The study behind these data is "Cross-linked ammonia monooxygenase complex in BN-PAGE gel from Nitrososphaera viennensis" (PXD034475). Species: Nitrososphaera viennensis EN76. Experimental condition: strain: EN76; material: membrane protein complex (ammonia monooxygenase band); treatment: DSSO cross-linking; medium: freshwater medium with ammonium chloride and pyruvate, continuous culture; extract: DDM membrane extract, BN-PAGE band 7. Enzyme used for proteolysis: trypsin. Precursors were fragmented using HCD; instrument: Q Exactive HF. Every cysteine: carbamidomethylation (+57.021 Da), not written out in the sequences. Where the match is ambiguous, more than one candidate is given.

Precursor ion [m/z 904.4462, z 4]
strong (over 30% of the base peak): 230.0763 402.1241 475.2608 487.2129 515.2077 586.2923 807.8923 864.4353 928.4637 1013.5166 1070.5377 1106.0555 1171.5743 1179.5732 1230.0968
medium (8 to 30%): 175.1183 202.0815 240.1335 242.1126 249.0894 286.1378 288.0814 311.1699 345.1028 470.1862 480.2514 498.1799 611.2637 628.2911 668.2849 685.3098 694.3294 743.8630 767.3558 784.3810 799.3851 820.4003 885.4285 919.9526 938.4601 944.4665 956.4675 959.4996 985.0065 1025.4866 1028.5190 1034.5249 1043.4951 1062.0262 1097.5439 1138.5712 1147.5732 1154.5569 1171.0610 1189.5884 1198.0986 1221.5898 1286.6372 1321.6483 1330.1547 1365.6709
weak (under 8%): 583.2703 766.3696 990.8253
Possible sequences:
1. NDDGLLGVTASITM[Oxidation]ANGIQLQVTDPDRNVDTAQR | firm
Modified residues: oxidation on M14
Elemental formula: C148H248N46O57S
Error: -2.4 ppm
Bond coverage: 25 of 33
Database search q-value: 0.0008
Observed mass: 3613.756 Da
Residues whose order the peaks leave open: N1-D2, T23-D24, P25-D26, R27-D30, T31-Q33
Identified fragments: y16 2+ at 928.46 | y10 2+ at 586.29 | y19 2+ at 1070.54 | y18 2+ at 1013.52 | y20 2+ at 1106.06 | y22 2+ at 1230.10 | y15 2+ at 864.44 | y10 at 1171.57 | y4 at 475.26 | y21 2+ at 1179.57 | b5 at 515.21 | y14 2+ at 807.89 | b4 at 402.12 | a5 at 487.21 | b2 at 230.08 | y22-CH4SO 2+ at 1198.10 | y13 2+ at 743.86 | b8 at 784.38 | y17 2+ at 985.01 | b6 at 628.29 | y12 2+ at 694.33 | y22-NH3 2+ at 1221.59 | y16-NH3 2+ at 919.95 | y24 2+ at 1330.15 | b11-H2O at 1025.49 | y21-CH4SO 2+ at 1147.57 | y19-NH3 2+ at 1062.03 | y20-NH3 2+ at 1097.54 | y22 3+ at 820.40 | b8-NH3 at 767.36 | internal-TM[Oxidation] at 249.09 | y23 2+ at 1286.64 | b5-NH3 at 498.18 | y8 at 959.50 | y1 at 175.12 | b3 at 345.10 | b6-NH3 at 611.26 | b7-NH3 at 668.28 | internal-DGL at 286.14 | y8 2+ at 480.25 | b7 at 685.31 | a2 at 202.08 | y21-NH3 2+ at 1171.06 | b10-H2O at 938.46 | y10-NH3 at 1154.56 | b9 at 885.43 | y24-NH3 2+ at 1321.65 | y14-NH3 2+ at 799.39 | y26 3+ at 944.47 | b11 at 1043.50 | b10 at 956.47 | b12-H2O at 1138.57 | y25 2+ at 1365.67 | internal-DDG at 288.08 | b8-H2O at 766.37